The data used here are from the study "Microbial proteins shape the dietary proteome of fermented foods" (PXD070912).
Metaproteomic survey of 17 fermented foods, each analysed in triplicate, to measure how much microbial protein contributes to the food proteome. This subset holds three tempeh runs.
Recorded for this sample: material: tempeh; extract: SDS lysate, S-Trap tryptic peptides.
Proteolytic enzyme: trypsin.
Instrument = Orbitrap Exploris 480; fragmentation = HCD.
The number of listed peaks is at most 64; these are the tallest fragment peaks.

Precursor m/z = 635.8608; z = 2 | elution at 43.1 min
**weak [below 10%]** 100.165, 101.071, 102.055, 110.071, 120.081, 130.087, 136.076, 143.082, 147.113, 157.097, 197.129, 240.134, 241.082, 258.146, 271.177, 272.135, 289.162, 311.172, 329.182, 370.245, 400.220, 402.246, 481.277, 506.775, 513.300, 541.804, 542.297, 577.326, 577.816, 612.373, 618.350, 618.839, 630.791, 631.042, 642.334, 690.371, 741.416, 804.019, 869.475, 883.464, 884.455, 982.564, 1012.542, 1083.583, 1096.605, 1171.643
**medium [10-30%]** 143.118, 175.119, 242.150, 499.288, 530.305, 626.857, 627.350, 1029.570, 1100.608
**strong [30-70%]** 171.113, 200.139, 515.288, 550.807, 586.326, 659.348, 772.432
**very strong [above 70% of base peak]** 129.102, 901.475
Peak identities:
175.119,y1 +R
289.162,y2 +N
402.246,y3 +L
530.305,y4 +Q
659.348,y5 +E
772.432,y6 +L
901.475,y7 +E
1029.570,y8 +K
515.288,y8++
1100.608,y9 +A
550.807,y9++
1171.643,y10 +A
586.326,y10++
171.113,b2 +VA
242.150,b3 +A
370.245,b4 +K
499.288,b5 +E
612.373,b6 +L
741.416,b7 +E
869.475,b8 +Q
982.564,b9 +L
1096.605,b10 +N
272.135,y2-NH3
883.464,y7-H2O
884.455,y7-NH3
1012.542,y8-NH3
506.775,y8-NH3++
1083.583,y9-NH3
541.804,y9-H2O++
542.297,y9-NH3++
577.326,y10-H2O++
577.816,y10-NH3++
481.277,b5-H2O
143.118,a2
626.857,parent-H2O++
627.350,parent-NH3++
143.082,int(AA)
200.139,int(AK)
240.134,int(KE-H2O)
258.146,int(KE)
271.177,int(AAK)
311.172,int(AKE-H2O)
329.182,int(AKE)
400.220,int(AAKE)
101.071,Q immonium
102.055,E immonium
Peptide matches:
* VAAKELEQLNR (0.99)
Molecular formula: C54H95N17O18; Theoretical neutral mass: 1269.7041 Da; Backbone bonds with an ion: 10 of 10; Measured neutral mass: 1269.707 Da; Order not fixed by the main ion series: none